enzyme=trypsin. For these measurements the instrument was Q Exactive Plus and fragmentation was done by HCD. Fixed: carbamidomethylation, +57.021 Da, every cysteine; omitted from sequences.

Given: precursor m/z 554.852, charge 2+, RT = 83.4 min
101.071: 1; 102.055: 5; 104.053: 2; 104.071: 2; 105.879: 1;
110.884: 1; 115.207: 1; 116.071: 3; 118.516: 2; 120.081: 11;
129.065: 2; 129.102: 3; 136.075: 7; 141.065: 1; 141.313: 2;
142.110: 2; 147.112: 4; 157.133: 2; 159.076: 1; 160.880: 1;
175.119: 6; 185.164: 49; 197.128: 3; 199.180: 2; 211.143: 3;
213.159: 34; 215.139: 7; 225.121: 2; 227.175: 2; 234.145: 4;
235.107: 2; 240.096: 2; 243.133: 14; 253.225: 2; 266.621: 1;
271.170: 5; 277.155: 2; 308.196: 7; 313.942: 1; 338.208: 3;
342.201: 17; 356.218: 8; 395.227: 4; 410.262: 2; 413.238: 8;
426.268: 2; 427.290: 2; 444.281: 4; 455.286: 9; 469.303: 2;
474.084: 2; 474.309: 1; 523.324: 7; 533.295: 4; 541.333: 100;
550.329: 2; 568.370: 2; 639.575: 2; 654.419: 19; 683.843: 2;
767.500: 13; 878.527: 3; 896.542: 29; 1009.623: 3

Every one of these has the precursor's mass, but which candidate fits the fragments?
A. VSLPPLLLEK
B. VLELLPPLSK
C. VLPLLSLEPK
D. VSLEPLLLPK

B. Compare the matched b and y ions: 2 for A, 13 for B, 4 for C and 2 for D.

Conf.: 99%
Ion assignments: imm E = 102.055, y1-H2O = 129.102, y1 = 147.112, a2 = 185.164, internal LL-CO = 199.180, internal LP = 211.143, b2 = 213.159, internal LE-CO = 215.139, internal LE-H2O = 225.121, internal LL = 227.175, y2 = 234.145, internal LE = 243.133, y5(2+) = 271.170, internal LPP = 308.196, internal LEL-H2O = 338.208, b3 = 342.201, internal LEL = 356.218, internal PPLS = 395.227, y4-H2O = 426.268, a4 = 427.290, y4 = 444.281, b4 = 455.286, internal LELL = 469.303, y5-H2O = 523.324, y5 = 541.333, b5 = 568.370, y6 = 654.419, y7 = 767.500, y8-H2O = 878.527, y8 = 896.542, y9 = 1009.623